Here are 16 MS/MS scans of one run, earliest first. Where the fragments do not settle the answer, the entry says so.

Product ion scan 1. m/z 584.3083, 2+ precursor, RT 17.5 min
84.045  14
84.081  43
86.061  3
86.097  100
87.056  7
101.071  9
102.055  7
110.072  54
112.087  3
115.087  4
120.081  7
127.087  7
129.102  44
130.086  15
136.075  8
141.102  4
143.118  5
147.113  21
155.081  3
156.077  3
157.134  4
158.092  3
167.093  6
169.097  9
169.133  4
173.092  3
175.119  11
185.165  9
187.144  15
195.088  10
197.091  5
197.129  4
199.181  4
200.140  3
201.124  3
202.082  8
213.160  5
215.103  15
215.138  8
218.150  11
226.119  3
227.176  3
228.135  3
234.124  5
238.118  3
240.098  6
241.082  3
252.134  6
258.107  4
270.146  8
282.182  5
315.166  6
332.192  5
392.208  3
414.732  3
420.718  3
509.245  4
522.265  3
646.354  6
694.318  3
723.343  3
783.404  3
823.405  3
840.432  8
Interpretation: (ac)-ATIGHSNLNAK
Certainty: firm, 99%
Calculated monoisotopic mass: 1166.6044 Da | Residues the ladder does not order: A1-T2, S6-N7
Assignments:
immonium K-17	84.081
a1	86.061
immonium L/I	86.097
immonium N	87.056
immonium H	110.072
y1-18	129.102
y1-17	130.086
y1	147.113
int GH-28	167.093
int TI-28	187.144
int GH	195.088
b2-18	197.091
int TI-18	197.129
y2-18	200.140
y2-17	201.124
int SN	202.082
b2	215.103
int TI	215.138
y2	218.150
int NL	228.135
y3-17	315.166
y3	332.192
y7^2+	392.208
y8^2+	420.718
b5	522.265
y6	646.354
b7	723.343
y7	783.404
y8-17	823.405
y8	840.432

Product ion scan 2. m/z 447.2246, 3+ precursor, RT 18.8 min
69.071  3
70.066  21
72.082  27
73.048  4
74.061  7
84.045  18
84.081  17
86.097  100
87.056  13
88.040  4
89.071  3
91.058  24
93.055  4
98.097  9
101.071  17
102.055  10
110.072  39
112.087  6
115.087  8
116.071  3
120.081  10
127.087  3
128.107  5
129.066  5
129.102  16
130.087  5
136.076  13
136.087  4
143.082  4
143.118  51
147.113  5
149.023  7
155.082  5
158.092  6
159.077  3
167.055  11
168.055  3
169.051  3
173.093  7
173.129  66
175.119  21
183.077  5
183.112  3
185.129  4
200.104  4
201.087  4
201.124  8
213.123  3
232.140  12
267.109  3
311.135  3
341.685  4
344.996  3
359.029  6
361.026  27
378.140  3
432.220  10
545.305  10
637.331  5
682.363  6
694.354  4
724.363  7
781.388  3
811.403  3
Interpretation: SLEAQEHLAEGR
Certainty: firm, 99%
Calculated monoisotopic mass: 1338.6528 Da | Residues the ladder does not order: S1-L2, E3-Q5, A9-E10
Assignments:
immonium E-18	84.045
immonium L/I	86.097
immonium Q	101.071
immonium E	102.055
immonium H	110.072
immonium R-17	112.087
y1-17	158.092
a2	173.129
y1	175.119
b2-18	183.112
b2	201.124
y2	232.140
y6^2+	341.685
y4	432.220
y5	545.305
y6	682.363
y7	811.403

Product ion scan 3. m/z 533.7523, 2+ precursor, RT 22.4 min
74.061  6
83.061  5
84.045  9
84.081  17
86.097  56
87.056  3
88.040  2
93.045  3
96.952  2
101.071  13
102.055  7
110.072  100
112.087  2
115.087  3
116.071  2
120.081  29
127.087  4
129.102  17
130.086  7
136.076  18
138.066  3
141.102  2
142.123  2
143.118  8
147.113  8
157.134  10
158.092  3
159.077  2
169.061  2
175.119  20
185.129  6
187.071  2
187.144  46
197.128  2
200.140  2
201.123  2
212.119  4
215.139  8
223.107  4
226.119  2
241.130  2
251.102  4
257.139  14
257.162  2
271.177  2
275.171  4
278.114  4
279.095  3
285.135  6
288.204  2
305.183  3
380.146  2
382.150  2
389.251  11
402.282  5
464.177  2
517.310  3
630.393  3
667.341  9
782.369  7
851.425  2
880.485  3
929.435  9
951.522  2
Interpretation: HFDYDTIR
Certainty: firm, 99%
Calculated monoisotopic mass: 1065.4880 Da | Residues the ladder does not order: Y4-D5
Assignments:
immonium T	74.061
immonium L/I	86.097
immonium D	88.040
immonium H	110.072
immonium R-17	112.087
immonium F	120.081
immonium Y	136.076
y1-17	158.092
y1	175.119
int TI-28	187.144
int TI-18	197.128
int TI	215.139
a2	257.139
y2-17	271.177
b2	285.135
y2	288.204
int YDT	380.146
b3-18	382.150
y3	389.251
y5	667.341
y6	782.369
y7	929.435
Probably co-isolated: LASYLDKVR, charge 2, m/z 532.81; its peaks: b2 185.129, y3 402.282, y4 517.310, y5 630.393, y7 880.485, y8 951.522

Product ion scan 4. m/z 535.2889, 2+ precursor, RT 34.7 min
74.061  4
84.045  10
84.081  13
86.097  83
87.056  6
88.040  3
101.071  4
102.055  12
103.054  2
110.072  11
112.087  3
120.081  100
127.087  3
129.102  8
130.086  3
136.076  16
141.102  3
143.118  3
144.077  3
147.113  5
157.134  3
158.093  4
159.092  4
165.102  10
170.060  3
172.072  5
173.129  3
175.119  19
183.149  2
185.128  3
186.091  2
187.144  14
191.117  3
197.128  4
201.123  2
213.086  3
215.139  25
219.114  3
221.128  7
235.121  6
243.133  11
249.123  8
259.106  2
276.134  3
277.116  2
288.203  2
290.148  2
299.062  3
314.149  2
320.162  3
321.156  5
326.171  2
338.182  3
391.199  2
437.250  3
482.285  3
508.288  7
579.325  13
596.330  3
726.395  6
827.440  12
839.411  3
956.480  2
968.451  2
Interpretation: LETFAAVYR
Certainty: firm, 99%
Calculated monoisotopic mass: 1068.5604 Da | Residues the ladder does not order: none
Assignments:
immonium T	74.061
immonium E-18	84.045
immonium L/I	86.097
immonium E	102.055
immonium R-17	112.087
immonium F	120.081
immonium Y	136.076
y1-17	158.093
y1	175.119
int FA-28	191.117
a2	215.139
int FA	219.114
int TF-28	221.128
b2	243.133
int TF	249.123
int FAA	290.148
int TFA	320.162
y2-17	321.156
b3-18	326.171
y2	338.182
int TFAA	391.199
y3	437.250
y4	508.288
y5	579.325
y6	726.395
y7	827.440
y8	956.480
Probably co-isolated: FQTLFENENGHIR, charge 3, m/z 535.60; its peaks: b2 276.134, y2 288.203, y4 482.285, y5 596.330, y7 839.411, y8 968.451

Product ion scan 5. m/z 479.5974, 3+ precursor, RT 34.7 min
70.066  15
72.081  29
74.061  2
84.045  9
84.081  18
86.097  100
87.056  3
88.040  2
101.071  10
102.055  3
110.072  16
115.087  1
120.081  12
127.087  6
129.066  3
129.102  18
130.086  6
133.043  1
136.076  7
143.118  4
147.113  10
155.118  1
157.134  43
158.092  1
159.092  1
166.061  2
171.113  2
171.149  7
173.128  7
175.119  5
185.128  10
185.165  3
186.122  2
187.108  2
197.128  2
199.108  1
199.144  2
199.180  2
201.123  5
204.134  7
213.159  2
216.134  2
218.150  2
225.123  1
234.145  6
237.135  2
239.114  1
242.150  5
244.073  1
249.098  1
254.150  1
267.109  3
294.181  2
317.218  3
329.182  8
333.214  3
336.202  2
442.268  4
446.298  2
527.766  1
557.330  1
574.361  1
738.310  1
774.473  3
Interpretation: ALVVHELQDDLGK
Certainty: speculative, 35%
Assignments:
immonium V	72.081
y1^2+	74.061
immonium E-18	84.045
immonium K-17	84.081
immonium L/I	86.097
immonium D	88.040
immonium Q	101.071
immonium E	102.055
immonium H	110.072
y1-18	129.102
y1-17	130.086
int LG-28	143.118
y1	147.113
a2	157.134
int LG	171.113
int VV-28	171.149
b2	185.128
int LV-28	185.165
y2-18	186.122
y2-17	187.108
int VV	199.144
y2	204.134
int LV	213.159
int VH	237.135
int HE-28	239.114
int LQ	242.150
int HE-18	249.098
int HE	267.109
y3	317.218
int VVH	336.202
y9^2+	527.766

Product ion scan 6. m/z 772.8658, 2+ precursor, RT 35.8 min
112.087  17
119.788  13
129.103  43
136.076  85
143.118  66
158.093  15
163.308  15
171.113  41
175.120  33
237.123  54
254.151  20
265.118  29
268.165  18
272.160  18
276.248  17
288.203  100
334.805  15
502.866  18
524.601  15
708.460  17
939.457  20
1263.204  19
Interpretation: not identified

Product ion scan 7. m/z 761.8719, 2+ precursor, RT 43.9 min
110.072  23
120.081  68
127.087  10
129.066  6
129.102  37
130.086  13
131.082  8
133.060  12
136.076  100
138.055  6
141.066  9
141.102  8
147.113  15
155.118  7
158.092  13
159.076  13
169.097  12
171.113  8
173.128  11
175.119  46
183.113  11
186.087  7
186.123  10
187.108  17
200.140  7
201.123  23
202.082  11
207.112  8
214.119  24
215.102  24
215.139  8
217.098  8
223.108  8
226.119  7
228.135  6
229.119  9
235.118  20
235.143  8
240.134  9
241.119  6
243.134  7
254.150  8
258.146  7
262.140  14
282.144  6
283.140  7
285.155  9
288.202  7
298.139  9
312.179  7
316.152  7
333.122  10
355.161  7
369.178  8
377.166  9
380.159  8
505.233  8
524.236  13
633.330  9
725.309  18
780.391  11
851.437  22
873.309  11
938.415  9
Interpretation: VDISAVNVSNFDDK
Certainty: firm, 99%
Calculated monoisotopic mass: 1521.7311 Da | Residues the ladder does not order: V1-D2, I3-V6, N7-V8, S9-N10
Assignments:
immonium F	120.081
y1-18	129.102
y1-17	130.086
y1	147.113
a2	187.108
b2	215.102
int SAV-18	240.134
int SAV	258.146
y2	262.140
int AVN	285.155
int DIS-18	298.139
int DIS	316.152
y3	377.166
y4	524.236
y6	725.309
y8	938.415

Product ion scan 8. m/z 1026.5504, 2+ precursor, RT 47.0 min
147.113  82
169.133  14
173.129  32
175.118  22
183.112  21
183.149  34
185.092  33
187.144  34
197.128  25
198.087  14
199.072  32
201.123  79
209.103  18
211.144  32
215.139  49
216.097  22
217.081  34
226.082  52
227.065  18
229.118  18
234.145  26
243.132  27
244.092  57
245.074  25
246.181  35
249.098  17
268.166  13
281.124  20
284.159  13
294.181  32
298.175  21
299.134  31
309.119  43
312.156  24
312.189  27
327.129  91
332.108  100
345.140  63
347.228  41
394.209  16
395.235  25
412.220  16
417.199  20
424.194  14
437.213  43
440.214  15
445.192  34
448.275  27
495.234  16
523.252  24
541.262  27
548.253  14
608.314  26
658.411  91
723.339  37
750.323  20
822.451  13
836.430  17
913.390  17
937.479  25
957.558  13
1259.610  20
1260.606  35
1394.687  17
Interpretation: ENTLTLGTQHALDPLTTVK
Certainty: good, 90%
Calculated monoisotopic mass: 2051.0899 Da | Residues the ladder does not order: E1-N2, L4-H10, A11-D13, P14-L15
Assignments:
y1	147.113
a2	216.097
b2-18	226.082
b2-17	227.065
b2	244.092
y2	246.181
int PLT-18	294.181
int PLT	312.189
b3-18	327.129
b3	345.140
y3	347.228
int GTQH	424.194
int HALD	437.213
b4-18	440.214
y4	448.275
b5-18	541.262
y6	658.411
y9	957.558
b13	1394.687

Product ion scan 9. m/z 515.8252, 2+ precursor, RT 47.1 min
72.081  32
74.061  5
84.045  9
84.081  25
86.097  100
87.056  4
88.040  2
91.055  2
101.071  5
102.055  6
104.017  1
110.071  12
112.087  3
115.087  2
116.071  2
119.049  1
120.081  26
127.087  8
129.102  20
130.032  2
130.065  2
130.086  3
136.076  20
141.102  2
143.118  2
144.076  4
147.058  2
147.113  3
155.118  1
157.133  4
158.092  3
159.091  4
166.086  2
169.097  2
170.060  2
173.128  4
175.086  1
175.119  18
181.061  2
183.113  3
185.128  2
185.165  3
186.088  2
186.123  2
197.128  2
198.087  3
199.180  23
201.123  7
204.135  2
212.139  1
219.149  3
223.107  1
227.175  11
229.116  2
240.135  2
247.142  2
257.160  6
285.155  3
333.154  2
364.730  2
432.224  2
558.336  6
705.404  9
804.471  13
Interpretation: LIVFGQVVR
Certainty: firm, 99%
Calculated monoisotopic mass: 1029.6335 Da | Residues the ladder does not order: G5-V8
Assignments:
immonium V	72.081
immonium Q-17	84.045
immonium L/I	86.097
immonium Q	101.071
immonium R-17	112.087
immonium F	120.081
y1-17	158.092
y1	175.119
int GQ	186.088
a2	199.180
int VF-28	219.149
b2	227.175
int VF	247.142
y2-17	257.160
int GQV	285.155
int FGQ	333.154
int VFGQ	432.224
y5	558.336
y6	705.404
y7	804.471

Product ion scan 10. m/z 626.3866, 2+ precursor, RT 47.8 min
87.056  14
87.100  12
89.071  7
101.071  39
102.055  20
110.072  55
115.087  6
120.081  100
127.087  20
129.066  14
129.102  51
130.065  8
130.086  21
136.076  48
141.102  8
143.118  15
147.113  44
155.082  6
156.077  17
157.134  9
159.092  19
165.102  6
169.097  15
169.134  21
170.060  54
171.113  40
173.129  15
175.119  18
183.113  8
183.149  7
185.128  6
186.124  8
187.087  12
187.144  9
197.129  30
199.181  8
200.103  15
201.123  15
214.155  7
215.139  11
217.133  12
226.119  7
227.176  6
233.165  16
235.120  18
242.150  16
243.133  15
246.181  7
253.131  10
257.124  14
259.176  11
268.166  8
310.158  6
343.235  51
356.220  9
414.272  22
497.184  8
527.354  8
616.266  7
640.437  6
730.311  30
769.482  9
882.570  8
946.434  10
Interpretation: LGAQLEILAPVK
Certainty: firm, 99%
Calculated monoisotopic mass: 1250.7598 Da | Residues the ladder does not order: L1-G2
Assignments:
immonium Q	101.071
immonium E	102.055
y1-18	129.102
y1-17	130.086
a2	143.118
y1	147.113
b2	171.113
a3	214.155
b3	242.150
y2	246.181
int GAQ	257.124
int APV	268.166
y3	343.235
int LEI	356.220
y4	414.272
y5	527.354
y6	640.437
y7	769.482
y8	882.570

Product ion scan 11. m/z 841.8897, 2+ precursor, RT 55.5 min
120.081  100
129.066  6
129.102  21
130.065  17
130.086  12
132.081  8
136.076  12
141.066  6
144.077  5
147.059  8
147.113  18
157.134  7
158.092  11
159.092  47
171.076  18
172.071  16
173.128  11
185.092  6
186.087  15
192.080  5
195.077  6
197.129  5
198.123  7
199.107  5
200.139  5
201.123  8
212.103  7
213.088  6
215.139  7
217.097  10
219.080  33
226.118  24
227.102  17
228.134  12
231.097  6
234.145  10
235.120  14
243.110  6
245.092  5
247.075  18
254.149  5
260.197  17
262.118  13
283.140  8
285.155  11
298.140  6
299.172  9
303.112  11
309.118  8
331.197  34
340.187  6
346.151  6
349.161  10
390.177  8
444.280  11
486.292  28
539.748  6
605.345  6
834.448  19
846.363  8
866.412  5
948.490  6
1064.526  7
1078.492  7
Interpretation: DMFPQGFETADLPSK
Certainty: good, 90%
Calculated monoisotopic mass: 1681.7658 Da | Residues the ladder does not order: D1-M2, F3-Q5, G6-D11
Assignments:
immonium F	120.081
y1-18	129.102
y1-17	130.086
y1	147.113
a2	219.080
y2	234.145
b2	247.075
int PQG	283.140
y3	331.197
y4	444.280
y10	1064.526
Probably co-isolated: FNQC(cam)QLDTINALEPDHRVESEAGLTETWNPNHPELK, charge 5, m/z 841.40; its peaks: y2 260.197, b2 262.118, b3 390.177, y4 486.292, y7 834.448, y8 948.490

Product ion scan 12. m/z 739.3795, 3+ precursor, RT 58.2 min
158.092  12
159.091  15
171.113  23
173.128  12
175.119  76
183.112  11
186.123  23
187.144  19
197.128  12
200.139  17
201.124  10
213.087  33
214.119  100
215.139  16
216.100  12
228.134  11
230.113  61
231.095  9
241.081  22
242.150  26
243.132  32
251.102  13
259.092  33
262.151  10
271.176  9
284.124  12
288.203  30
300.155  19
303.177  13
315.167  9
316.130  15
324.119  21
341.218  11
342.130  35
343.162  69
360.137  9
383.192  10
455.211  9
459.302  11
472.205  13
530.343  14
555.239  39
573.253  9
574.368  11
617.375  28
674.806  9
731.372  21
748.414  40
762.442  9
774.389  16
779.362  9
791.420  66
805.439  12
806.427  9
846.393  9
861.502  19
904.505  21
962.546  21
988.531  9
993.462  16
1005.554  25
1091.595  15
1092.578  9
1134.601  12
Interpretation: no peptide assigned

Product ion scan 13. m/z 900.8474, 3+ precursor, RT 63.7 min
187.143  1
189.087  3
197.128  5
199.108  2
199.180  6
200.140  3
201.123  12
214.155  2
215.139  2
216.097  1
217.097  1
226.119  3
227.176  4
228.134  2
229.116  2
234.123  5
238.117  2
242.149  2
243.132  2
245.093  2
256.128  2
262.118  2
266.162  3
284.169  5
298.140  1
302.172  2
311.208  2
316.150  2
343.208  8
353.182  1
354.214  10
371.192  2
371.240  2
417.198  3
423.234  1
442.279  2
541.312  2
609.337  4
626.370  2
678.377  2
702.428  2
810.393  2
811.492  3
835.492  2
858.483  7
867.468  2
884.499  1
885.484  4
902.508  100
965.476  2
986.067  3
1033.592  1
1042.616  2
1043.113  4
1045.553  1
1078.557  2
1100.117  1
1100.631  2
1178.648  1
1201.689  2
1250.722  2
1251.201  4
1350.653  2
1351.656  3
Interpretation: TVTSLDLPVLRWLKLSAEHGSLHK
Certainty: good, 90%
Calculated monoisotopic mass: 2699.5123 Da | Residues the ladder does not order: T1-V2, S4-L5, P8-K14, S16-E18, G20-L22, H23-K24
Assignments:
b2	201.123
y2-18	266.162
y2	284.169
b3	302.172
b4-18	371.192
y5	541.312
y6	678.377
y9	965.476
y17^2+	986.067
y18-18^2+	1033.592
y18^2+	1042.616
y18^2+ isotope	1043.113
y10	1078.557
y19^2+	1100.117
b20-17^2+	1100.631
y22^2+	1250.722

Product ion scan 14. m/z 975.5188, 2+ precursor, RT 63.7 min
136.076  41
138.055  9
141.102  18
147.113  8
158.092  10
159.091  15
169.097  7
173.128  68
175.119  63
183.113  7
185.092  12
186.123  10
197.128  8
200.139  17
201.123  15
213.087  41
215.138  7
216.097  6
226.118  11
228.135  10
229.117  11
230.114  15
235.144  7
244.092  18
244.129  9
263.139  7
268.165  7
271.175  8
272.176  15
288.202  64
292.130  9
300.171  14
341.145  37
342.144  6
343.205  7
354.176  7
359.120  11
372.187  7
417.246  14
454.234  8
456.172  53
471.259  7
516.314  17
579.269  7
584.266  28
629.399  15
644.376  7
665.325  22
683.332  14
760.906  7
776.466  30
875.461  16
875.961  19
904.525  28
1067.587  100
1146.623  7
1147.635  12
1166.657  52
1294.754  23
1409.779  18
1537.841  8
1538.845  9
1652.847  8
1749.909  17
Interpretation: SIPDQDKVYQFIVEIR
Certainty: firm, 99%
Calculated monoisotopic mass: 1949.0258 Da | Residues the ladder does not order: S1-I2, P3-D4
Assignments:
immonium Y	136.076
y1-17	158.092
a2	173.128
y1	175.119
b2-18	183.113
int PD-28	185.092
b2	201.123
int PD	213.087
int DQ-28	216.097
int VE	229.117
int VY-28	235.144
int DQ	244.092
int DK	244.129
int VY	263.139
y2-17	271.175
y2	288.202
int YQ	292.130
int PDQ	341.145
int DQD	359.120
int QDK	372.187
y3	417.246
int PDQD	456.172
int QDKV	471.259
y4	516.314
int PDQDK	584.266
y5	629.399
int PDQDKV	683.332
y12-17^2+	760.906
y6	776.466
y14^2+	875.461
y14^2+ isotope	875.961
y7	904.525
y8	1067.587
y9	1166.657
y10	1294.754
y11	1409.779
y12	1537.841
y12 isotope	1538.845
y14	1749.909

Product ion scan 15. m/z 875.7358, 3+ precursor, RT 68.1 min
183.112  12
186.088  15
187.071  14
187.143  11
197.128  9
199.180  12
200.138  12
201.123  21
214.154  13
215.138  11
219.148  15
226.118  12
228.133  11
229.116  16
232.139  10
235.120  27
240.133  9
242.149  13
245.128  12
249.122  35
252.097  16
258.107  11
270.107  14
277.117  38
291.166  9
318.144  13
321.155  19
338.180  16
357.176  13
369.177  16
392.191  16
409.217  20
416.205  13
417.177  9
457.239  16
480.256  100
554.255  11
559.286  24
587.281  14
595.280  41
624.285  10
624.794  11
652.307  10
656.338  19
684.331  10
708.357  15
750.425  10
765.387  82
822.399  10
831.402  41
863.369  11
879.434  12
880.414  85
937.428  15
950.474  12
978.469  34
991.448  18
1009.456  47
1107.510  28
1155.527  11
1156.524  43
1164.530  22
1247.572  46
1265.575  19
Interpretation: no confident match

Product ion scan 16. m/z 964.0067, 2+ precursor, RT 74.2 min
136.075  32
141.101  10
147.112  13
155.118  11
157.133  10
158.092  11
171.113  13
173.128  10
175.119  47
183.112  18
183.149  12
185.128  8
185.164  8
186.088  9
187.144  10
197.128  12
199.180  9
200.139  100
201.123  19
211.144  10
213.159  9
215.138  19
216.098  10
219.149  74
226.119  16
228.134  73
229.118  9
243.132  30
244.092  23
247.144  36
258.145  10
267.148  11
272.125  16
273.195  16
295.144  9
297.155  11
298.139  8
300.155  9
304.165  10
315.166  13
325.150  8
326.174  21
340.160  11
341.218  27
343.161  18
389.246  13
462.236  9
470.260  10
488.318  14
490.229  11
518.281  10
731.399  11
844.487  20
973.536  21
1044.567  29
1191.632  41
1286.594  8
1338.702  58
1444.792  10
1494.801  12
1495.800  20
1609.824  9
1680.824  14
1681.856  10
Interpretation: FVADGVFFAELNEVLTR
Certainty: firm, 99%
Calculated monoisotopic mass: 1925.9887 Da | Residues the ladder does not order: F1-V2, N12-E13, L15-T16
Assignments:
y1-17	158.092
y1	175.119
a2	219.149
int ADG	244.092
b2	247.144
int DGV	272.125
int GVF	304.165
int NEV-18	325.150
int NEV	343.161
y3	389.246
a5	462.236
y4	488.318
b5	490.229
y6	731.399
y7	844.487
y8	973.536
y9	1044.567
y10	1191.632
y11	1338.702
y13	1494.801
y13 isotope	1495.800
y14	1609.824

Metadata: The proteins underwent trypsin digestion. The technique used to fragment the peptides was HCD.